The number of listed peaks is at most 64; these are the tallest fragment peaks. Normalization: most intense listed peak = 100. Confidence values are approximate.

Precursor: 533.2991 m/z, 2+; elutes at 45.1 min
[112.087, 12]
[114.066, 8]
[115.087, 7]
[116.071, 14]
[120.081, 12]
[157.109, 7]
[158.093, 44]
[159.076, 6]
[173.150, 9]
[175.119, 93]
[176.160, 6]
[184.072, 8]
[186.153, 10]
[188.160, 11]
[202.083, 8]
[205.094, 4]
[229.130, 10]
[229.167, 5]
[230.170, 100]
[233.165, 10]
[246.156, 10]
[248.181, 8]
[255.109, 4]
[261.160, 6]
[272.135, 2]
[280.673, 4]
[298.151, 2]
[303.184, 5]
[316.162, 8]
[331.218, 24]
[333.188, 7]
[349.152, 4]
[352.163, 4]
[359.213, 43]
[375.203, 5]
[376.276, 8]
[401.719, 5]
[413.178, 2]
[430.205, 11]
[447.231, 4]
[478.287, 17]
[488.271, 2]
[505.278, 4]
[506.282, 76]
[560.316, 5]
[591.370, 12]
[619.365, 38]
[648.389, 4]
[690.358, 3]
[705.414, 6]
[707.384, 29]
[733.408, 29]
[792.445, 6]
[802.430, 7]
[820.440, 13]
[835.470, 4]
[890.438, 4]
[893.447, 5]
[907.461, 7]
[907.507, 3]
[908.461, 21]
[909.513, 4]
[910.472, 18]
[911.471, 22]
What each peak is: {"175.12": "y1 +R", "246.16": "y2 +A", "333.19": "y3 +S", "447.23": "y4 +N", "560.32": "y5 +I", "707.38": "y6 +F", "359.21": "b1 +(tmt)-E", "506.28": "b2 +F", "619.37": "b3 +I", "733.41": "b4 +N", "820.44": "b5 +S", "157.11": "y1-H2O", "158.09": "y1-NH3", "229.13": "y2-NH3", "316.16": "y3-NH3", "430.21": "y4-NH3", "690.36": "y6-NH3", "488.27": "b2-H2O", "802.43": "b5-H2O", "331.22": "a1", "478.29": "a2", "591.37": "a3", "705.41": "a4", "792.45": "a5", "159.08": "int SA", "184.07": "int NS-H2O", "202.08": "int NS", "233.17": "int FI-CO", "261.16": "int FI", "375.20": "int FIN", "112.09": "immonium R-NH3", "120.08": "immonium F", "230.17": "cleaved tag"}
Peptide candidates:
1. (tmt)-EFINSAR (0.99)
Elemental formula: C44[13C]4H77N12[15N]O14; Theoretical neutral mass: 1064.5817 Da; Error: +1.8 ppm; Backbone bonds with an ion: 6 of 6; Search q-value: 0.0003; Protein match: Light harvesting protein (Lhcf4_2, R1DWS2); Species: Emiliania huxleyi; Order taken from the database: none

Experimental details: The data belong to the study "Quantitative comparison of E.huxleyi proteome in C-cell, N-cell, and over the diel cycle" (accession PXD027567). Sample source (organism): Emiliania huxleyi. Digestion protease: trypsin. The mass spectrometer used was Q Exactive HF, with HCD as the fragmentation method.